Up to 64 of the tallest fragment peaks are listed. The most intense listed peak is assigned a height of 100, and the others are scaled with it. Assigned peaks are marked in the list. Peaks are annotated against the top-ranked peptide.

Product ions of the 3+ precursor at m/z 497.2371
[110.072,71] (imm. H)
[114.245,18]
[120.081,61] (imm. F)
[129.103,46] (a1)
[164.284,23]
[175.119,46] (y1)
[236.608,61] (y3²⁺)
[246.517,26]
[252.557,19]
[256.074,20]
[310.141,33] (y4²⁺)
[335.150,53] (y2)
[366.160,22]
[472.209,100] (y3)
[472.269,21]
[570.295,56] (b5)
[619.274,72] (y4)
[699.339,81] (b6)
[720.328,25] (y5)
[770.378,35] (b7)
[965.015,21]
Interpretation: (cam)-VREGAEATFHC(cam)R, probability 70%
Precursor neutral mass: 1488.689 Da

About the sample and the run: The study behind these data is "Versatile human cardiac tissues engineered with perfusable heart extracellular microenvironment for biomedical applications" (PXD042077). The sample under study is from Sus scrofa domesticus. Sample details: material: decellularized heart extracellular matrix hydrogel. Peptides were generated by digestion with trypsin. Measured on Q Exactive HF (HCD).